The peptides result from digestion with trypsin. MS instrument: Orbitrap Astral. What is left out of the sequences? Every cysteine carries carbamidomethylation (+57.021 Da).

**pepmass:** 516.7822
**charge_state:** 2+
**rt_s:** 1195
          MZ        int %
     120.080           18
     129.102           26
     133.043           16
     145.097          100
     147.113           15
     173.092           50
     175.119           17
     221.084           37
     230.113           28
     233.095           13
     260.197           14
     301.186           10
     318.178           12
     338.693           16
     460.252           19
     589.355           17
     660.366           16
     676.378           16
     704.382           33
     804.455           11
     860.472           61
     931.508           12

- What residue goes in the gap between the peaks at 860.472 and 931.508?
  The residue matching the gap of 71.036 is alanine (A), residue mass 71.037.

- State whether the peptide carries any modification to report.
  No, none to report.

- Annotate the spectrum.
  145.097 a(2), 860.472 y(8), 173.092 b(2), 704.382 y(6), 230.113 b(3), 129.102 y(1)-H2O, 589.355 y(5), 147.113 y(1), 260.197 y(2), 931.508 y(9)

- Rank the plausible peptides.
  TAGVDESILK
Match probability: 99%

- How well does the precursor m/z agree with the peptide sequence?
  The computed m/z is 516.7822; the error is therefore 0.0 ppm.